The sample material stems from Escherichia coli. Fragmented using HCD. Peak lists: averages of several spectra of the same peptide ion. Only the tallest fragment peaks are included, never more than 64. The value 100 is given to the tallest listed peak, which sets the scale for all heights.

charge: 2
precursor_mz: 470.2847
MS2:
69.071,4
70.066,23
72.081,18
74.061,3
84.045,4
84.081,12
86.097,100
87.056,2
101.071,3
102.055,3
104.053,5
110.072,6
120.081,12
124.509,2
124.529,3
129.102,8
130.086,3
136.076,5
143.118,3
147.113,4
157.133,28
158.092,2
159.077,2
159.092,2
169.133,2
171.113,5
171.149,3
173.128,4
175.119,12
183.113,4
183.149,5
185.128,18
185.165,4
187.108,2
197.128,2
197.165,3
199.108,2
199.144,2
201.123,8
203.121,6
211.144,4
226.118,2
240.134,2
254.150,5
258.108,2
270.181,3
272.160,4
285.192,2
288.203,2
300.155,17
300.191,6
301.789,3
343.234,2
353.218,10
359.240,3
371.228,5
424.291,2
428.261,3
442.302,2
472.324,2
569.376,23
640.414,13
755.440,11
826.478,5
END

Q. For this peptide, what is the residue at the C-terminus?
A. R, arginine.

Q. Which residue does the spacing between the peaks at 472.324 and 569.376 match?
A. The interval measures 97.052 and matches proline (P), residue mass 97.053.

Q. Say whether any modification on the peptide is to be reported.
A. The answer is no.

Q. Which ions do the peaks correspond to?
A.
ion	m/z
y1 +R	175.119
y2 +L	288.203
y3 +A	359.240
y4 +I	472.324
y5 +P	569.376
y5^2	285.192
y6 +A	640.414
y7 +D	755.440
y8 +A	826.478
b2 +IA	185.128
b3 +D	300.155
y1-NH3	158.092
a2	157.133
a3	272.160
int. PI-CO	183.149
int. PI	211.144
int. ADA	258.108
int. APIA	353.218
P immonium	70.066
L/I immonium	86.097

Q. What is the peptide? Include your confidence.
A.
- IADAPIALR, 99%

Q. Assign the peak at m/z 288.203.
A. m/z 288.203: y2, the last 2 residues (LR), charge 1+.

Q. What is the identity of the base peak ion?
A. m/z 86.097 is L/I immonium: the immonium ion of leucine or isoleucine.

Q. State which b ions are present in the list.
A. b2 and b3.